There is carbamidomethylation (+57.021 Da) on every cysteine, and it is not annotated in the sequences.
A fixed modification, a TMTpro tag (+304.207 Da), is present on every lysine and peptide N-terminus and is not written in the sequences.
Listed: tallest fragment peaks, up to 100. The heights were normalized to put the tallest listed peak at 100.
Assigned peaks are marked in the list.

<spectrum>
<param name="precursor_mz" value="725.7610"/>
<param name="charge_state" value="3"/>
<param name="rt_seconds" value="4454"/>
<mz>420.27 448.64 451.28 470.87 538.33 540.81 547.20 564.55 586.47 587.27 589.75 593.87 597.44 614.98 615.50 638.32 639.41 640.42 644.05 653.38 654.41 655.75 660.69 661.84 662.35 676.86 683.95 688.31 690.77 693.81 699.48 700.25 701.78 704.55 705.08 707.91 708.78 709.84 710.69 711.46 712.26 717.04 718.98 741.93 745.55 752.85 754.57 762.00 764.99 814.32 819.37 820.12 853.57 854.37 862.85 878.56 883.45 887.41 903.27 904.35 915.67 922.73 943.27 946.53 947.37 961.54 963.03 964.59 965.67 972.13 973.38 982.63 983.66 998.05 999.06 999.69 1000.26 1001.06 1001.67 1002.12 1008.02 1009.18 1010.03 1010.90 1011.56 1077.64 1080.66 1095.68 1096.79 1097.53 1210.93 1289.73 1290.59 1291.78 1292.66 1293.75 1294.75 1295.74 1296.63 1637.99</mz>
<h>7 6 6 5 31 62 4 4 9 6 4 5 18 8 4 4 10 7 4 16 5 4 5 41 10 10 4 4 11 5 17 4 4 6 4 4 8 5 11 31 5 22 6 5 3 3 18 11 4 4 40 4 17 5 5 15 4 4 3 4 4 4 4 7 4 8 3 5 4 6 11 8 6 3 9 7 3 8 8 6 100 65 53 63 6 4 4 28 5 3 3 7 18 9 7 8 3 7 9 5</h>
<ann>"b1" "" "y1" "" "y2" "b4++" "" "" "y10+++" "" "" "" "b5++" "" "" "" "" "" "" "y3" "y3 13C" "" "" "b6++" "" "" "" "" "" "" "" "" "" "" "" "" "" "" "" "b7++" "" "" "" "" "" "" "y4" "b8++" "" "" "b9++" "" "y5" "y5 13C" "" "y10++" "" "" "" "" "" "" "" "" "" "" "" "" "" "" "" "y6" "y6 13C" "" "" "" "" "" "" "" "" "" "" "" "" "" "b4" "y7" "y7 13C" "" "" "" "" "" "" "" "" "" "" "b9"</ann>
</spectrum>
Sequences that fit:
1) DKLDLEVTDSK | very strong
Molecular formula: C77[13C]21H166N16[15N]6O31
Mass error: -0.2 ppm
Backbone bonds with an ion: 8 of 10
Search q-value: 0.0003
Source protein: General vesicular transport factor p115 (Uso1, Q9Z1Z0)
Position in protein: 893-903
Observed mass: 2174.261 Da
Stretches of unproven order: K2-D4

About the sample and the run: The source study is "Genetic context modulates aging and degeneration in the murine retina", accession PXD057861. The sample was sourced from Mus musculus. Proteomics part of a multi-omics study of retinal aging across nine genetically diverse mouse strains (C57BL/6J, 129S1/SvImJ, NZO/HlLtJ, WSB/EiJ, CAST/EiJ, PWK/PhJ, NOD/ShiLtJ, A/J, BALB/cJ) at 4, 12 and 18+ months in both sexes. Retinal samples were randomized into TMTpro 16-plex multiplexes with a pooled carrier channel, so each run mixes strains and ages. Recorded for this sample: material: retina; mixed conditions: nine mouse strains at 4, 12 and 18 months, both sexes, plus pooled carrier channel. Proteins were subjected to digestion with trypsin. The measurements used Orbitrap Eclipse as the mass spectrometer and CID for fragmentation. Expect fragment mass errors of up to 0.5 m/z.